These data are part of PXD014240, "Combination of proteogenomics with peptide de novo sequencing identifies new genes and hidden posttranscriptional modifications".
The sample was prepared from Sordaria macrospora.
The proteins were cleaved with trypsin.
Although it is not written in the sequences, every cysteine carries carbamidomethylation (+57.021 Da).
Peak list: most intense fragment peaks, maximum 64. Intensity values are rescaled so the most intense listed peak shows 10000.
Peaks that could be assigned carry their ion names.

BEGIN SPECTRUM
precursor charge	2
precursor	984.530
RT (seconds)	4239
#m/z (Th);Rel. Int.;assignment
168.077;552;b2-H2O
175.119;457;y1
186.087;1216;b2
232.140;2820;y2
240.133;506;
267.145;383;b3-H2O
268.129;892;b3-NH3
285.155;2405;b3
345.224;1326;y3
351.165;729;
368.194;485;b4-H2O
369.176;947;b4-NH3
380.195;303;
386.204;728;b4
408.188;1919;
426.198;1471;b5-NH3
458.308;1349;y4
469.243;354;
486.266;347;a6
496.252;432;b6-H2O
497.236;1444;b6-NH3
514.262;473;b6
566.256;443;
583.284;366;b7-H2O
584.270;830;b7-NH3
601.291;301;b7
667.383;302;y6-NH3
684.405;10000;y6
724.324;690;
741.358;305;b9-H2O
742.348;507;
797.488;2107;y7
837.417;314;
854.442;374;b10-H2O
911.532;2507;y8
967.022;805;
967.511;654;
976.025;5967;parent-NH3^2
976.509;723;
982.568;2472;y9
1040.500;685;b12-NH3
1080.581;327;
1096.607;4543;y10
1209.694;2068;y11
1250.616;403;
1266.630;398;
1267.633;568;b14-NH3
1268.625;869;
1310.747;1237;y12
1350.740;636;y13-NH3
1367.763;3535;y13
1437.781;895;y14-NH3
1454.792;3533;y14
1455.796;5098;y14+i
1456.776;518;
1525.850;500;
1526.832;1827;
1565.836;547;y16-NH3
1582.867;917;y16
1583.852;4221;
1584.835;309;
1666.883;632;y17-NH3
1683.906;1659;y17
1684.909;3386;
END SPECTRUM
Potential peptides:
* QGVTGASGTLNANLPELLGR (very strong)
PTMs: none | Chemical formula: C83H142N26O29 | Calculated mass: 1967.0436 Da | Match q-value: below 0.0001 | Source protein: Tryptophan synthase (SMACR_08139, A0A8S8ZDN7) | Protein positions: 180-199 | Neutral mass: 1967.045 Da | Residues whose order the peaks leave open: Q1-G2, G5-A6, P15-E16